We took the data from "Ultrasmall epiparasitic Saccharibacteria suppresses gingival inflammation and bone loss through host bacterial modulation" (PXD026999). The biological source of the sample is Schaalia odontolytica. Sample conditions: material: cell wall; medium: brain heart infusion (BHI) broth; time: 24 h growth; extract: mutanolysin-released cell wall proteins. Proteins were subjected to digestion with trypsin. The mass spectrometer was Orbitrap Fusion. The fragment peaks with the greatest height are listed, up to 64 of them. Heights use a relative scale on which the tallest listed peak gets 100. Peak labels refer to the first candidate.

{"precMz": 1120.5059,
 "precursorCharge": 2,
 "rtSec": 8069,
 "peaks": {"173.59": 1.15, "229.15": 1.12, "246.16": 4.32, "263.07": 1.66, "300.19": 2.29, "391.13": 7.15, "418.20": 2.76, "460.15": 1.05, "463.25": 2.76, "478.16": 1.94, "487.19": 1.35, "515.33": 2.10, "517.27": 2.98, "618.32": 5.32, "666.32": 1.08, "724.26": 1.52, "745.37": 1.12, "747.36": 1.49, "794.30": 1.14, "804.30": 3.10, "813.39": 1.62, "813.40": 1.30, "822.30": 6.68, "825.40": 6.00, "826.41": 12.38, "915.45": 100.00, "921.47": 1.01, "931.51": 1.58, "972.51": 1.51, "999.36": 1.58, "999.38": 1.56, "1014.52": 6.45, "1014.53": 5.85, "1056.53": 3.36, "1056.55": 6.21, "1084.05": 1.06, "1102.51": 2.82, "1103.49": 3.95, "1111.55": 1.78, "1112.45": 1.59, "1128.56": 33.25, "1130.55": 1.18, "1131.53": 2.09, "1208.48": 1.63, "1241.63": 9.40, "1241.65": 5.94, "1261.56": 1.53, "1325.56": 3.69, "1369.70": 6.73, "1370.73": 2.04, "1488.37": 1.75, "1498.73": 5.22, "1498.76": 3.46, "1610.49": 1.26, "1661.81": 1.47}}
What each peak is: 246.16: y(2) | 418.20: y(4) | 517.27: y(5) | 618.32: y(6) | 747.36: y(7) | 915.45: y(9) | 1014.52: y(10) | 1128.56: y(11) | 1241.65: y(12) | 1369.70: y(13) | 1498.76: y(14) | 1661.81: y(15) | 263.07: b(2) | 391.13: b(3) | 478.16: b(4) | 999.38: b(8) | 1112.45: b(9) | 1325.56: b(11) | 460.15: b(4)-H2O | 724.26: b(6)-H2O | 1208.48: b(10)-H2O | 1261.56: b(11)-CH4SO
Peptide call: M[+15.9949]DQSTYEQINVPAETVGDAR
Estimated confidence: very strong
Alternatives: none
Intensity explained: 67%; Cleavages seen: 15 of 19; Neutral mass: 2238.997 Da; Specificity: one end was not made by the enzyme; Order not fixed by the main ion series: M1-D2, P12-A13, G17-D18, A19-R20